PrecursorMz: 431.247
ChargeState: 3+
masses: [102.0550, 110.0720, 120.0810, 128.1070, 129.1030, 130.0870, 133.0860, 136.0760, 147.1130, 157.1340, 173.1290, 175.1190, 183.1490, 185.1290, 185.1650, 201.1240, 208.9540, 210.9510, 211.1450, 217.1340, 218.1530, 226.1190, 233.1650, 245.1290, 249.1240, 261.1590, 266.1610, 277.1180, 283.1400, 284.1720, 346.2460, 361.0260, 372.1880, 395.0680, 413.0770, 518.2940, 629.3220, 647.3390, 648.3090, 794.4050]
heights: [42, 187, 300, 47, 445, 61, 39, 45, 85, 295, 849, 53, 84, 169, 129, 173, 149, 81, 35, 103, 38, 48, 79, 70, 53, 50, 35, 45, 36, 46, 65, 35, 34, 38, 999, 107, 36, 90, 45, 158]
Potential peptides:
* SLLAIFEGDKAK	99%
PTMs: none
Chemical formula: C59H98N14O18
Calculated mass: 1290.7184 Da
Intensity explained: 45%
Bond coverage: 7 of 11
From protein: Adenylate kinase (adk-1, Q9HE76)
Measured neutral mass: 1290.719 Da
Order not fixed by the main ion series: S1-L2, L3-I5, G8-D9
What each peak is: 147.11: y1; 218.15: y2; 346.25: y3; 518.29: y5; 647.34: y6; 794.41: y7; 201.12: b2; 129.10: y1-H2O; 130.09: y1-NH3; 629.32: y6-H2O; 173.13: a2; 372.19: int. GDKA; 102.06: E immonium; 120.08: F immonium

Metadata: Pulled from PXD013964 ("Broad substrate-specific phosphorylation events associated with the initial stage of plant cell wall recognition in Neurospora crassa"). The origin of the sample is Neurospora crassa. Proteolysis was carried out with trypsin. Note that the instrument was Q Exactive.